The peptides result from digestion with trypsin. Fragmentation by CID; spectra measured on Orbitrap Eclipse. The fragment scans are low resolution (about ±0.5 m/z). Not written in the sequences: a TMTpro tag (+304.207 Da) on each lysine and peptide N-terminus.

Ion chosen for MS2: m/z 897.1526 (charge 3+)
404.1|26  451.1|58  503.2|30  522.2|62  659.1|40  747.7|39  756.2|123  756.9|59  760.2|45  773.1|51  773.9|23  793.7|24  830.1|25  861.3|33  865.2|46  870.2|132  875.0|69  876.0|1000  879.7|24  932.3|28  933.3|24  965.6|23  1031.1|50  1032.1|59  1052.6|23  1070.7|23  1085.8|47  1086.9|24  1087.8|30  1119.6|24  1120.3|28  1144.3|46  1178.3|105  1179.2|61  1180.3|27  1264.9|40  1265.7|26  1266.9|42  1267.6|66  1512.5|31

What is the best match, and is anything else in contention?
1) VVAADDGVM[+15.9949]PQTVEAINHAK (99%)

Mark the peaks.
451.1 [y1], 522.2 [y2], 659.1 [y3], 773.1 [y4], 404.1 [b1], 503.2 [b2], 760.2 [b5], 875.0 [b6], 932.3 [b7], 1178.3 [b9], 870.2 [y13-H2O(2+)], 756.2 [y11(2+) or y4-NH3], 773.9 [y4+i], 1179.2 [b9+i]

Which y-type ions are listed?
y1, y2, y3 and y4.

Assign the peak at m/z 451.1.
The annotation at m/z 451.1 is y1, which stands for the last residue (K), charge 1+.

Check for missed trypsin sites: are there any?
None were missed.